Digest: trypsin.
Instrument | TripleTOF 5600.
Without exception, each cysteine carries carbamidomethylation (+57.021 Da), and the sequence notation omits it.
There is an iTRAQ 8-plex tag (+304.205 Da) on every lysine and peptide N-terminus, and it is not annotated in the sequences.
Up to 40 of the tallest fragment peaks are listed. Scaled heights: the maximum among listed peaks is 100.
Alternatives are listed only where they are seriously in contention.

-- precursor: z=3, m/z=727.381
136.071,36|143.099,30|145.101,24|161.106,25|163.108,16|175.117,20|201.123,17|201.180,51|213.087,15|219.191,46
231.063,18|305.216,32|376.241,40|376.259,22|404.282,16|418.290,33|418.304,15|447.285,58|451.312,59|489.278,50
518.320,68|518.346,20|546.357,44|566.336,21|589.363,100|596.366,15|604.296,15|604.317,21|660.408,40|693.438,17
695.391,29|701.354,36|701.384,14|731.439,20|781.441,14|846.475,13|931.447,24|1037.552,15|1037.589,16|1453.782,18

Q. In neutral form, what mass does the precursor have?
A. Multiplying (m/z − 1.00728) by 3 gives a neutral mass of 2179.121 Da.

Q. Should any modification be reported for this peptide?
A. Yes, this peptide carries deamidation on N12.

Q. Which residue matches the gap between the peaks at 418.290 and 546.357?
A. They sit 128.067 apart, and that matches glutamine (Q) (residue mass 128.059).

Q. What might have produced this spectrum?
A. IQFESQLVETPN(+0.98)GGSLR - 98%

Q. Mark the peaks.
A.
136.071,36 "n/a"|143.099,30 "n/a"|145.101,24 "n/a"|161.106,25 "n/a"|163.108,16 "n/a"|175.117,20 "y1"|201.123,17 "n/a"|201.180,51 "n/a"|213.087,15 "n/a"|219.191,46 "n/a"
231.063,18 "n/a"|305.216,32 "n/a"|376.241,40 "n/a"|376.259,22 "n/a"|404.282,16 "n/a"|418.290,33 "b1"|418.304,15 "n/a"|447.285,58 "n/a"|451.312,59 "n/a"|489.278,50 "y5"
518.320,68 "n/a"|518.346,20 "n/a"|546.357,44 "b2"|566.336,21 "n/a"|589.363,100 "n/a"|596.366,15 "n/a"|604.296,15 "y6"|604.317,21 "n/a"|660.408,40 "n/a"|693.438,17 "n/a"
695.391,29 "n/a"|701.354,36 "y7"|701.384,14 "n/a"|731.439,20 "n/a"|781.441,14 "n/a"|846.475,13 "n/a"|931.447,24 "y9"|1037.552,15 "b6"|1037.589,16 "n/a"|1453.782,18 "n/a"

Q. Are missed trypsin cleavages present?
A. Zero missed sites.

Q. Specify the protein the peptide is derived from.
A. Bet v I/Major latex protein domain-containing protein (Ahy_B04g070186, A0A444ZFJ7), residues 98 to 114.

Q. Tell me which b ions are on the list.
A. b1, b2 and b6.

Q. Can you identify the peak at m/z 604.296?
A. m/z 604.296 is labelled y6, which refers to the last 6 residues (NGGSLR), charge 1+.